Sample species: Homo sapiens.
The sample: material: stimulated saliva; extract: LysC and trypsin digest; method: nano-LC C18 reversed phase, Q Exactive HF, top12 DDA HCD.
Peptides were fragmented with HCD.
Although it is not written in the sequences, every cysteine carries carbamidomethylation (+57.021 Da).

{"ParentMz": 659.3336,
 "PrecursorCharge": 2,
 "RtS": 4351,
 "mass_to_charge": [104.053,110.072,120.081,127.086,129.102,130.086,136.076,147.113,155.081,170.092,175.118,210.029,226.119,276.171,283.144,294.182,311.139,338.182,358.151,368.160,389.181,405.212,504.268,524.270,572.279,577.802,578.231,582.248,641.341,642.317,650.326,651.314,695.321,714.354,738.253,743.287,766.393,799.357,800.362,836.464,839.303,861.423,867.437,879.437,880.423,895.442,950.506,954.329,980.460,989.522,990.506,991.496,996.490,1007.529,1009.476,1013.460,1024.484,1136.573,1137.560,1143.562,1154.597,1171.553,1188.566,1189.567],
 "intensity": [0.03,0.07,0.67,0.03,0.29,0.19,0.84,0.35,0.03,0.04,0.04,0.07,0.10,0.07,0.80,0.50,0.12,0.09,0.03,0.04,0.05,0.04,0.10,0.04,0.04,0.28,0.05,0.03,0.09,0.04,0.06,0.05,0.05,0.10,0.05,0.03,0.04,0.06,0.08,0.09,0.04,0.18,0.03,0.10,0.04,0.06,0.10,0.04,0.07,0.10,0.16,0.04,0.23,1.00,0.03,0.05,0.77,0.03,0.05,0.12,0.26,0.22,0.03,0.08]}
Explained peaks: y_9 at 1007.529, Imm-Y at 136.076, a_2 at 283.144, b_9 at 1024.484, Imm-F at 120.081, y_2 at 294.182, y_1 at 147.113, y_1-H2O at 129.102, y_10++ at 577.802, y_10 at 1154.597, a_9 at 996.490, b_10 at 1171.553, y_1-NH3 at 130.086, y_9-NH3 at 990.506, b_2 at 311.139, a_10 at 1143.562, y_9-H2O at 989.522, y_9++ at 504.268, y_8 at 950.506, y_7 at 836.464, y_2-H2O at 276.171, b_8 at 895.442, precursor-H2O++ at 650.326, b_6 at 695.321, y_10-NH3 at 1137.560, y_3-H2O at 405.212, b_3 at 368.160, y_4 at 524.270
Candidates:
1. YFGNGRVTEFK: 0.99
Elemental formula: C61H88N16O17 | Theoretical neutral mass: 1316.6513 Da | Precursor error: +1.0 ppm | Share of listed intensity explained: 79% | Measured neutral mass: 1316.653 Da